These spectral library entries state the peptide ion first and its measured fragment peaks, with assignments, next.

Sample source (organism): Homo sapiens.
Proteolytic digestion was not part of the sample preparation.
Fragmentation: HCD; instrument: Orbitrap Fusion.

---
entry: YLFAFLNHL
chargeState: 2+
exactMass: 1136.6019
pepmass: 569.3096
mzs: [84.045, 84.081, 86.097, 91.054, 101.071, 110.072, 120.081, 129.103, 132.103, 136.076, 173.486, 191.119, 199.181, 219.114, 233.167, 235.084, 249.162, 251.152, 252.111, 269.163, 277.157, 366.183, 383.206, 424.227, 431.238, 495.265, 496.292, 516.012, 523.492, 532.458, 534.440, 535.108, 535.587, 536.660, 538.399, 550.530, 553.375, 554.317, 555.455, 556.570, 557.262, 557.883, 558.000, 558.138, 560.808, 564.799, 564.994, 567.094, 573.656, 573.976, 574.447, 579.419, 587.558, 600.046, 603.488, 626.334, 643.361, 675.151, 680.205, 714.400, 730.370, 844.446, 861.468, 974.557]
intensities: [1417, 5590, 5761, 386, 449, 2140, 4599, 4619, 409, 9999, 633, 712, 385, 1079, 525, 553, 6987, 424, 706, 1999, 4567, 1030, 1218, 821, 608, 512, 961, 445, 432, 396, 604, 597, 375, 421, 419, 423, 425, 448, 430, 454, 725, 587, 518, 485, 430, 368, 363, 373, 368, 363, 364, 453, 416, 369, 585, 412, 2573, 388, 376, 2646, 392, 714, 7533, 429]
assignment: [null, null, "immonium L/I", null, null, "immonium H", "immonium F", null, "y1", "immonium Y", null, "int. FA-CO", null, "int. FA", null, null, "a2", "y2-H2O", "int. NH", "y2", "b2", "y3-NH3", "y3", "b3", "y7^2", "b4", "y4", null, null, null, null, null, null, null, null, null, null, null, null, null, null, null, null, null, null, null, null, null, null, null, null, null, null, null, null, "y5-NH3", "y5", null, null, "y6", null, "y7-NH3", "y7", "y8"]
Reliability: 0.99